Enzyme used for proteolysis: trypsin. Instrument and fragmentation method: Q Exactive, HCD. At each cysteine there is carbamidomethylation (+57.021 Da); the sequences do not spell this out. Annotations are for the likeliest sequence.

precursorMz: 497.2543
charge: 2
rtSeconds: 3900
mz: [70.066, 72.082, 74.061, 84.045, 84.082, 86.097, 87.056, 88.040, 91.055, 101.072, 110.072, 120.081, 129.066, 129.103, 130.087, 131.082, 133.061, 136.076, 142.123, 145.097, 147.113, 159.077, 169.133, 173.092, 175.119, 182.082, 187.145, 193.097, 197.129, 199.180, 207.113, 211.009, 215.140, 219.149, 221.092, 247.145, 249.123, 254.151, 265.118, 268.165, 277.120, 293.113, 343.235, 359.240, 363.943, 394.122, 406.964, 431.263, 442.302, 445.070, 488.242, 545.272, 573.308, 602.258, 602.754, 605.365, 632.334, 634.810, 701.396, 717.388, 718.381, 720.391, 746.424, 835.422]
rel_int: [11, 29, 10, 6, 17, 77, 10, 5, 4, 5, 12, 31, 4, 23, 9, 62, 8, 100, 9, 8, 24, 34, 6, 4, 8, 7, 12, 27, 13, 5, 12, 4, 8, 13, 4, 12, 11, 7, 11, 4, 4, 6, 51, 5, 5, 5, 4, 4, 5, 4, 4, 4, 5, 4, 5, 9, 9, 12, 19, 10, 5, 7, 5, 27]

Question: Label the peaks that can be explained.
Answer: y1 (147.113), y3 (343.235), y4 (442.302), y5 (605.365), y6 (720.391), y7 (835.422), b2 (159.077), y1-H2O (129.103), y1-NH3 (130.087), a2 (131.082), precursor-H2O++ (488.242), int(VP-CO) (169.133), int(VP) (197.129), int(DDY) (394.122), P immonium (70.066), V immonium (72.082), K-NH3 immonium (84.082), D immonium (88.040), Y immonium (136.076)

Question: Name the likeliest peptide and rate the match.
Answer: SADDYVPVK
P(correct): 90%
Alternative assignments: none

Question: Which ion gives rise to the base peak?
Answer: Identity of m/z 136.076: Y immonium - the immonium ion of tyrosine.

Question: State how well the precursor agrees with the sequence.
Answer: Theory gives m/z 497.2480; the error is then +12.6 ppm.

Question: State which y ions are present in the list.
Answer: y1, y3, y4, y5, y6 and y7.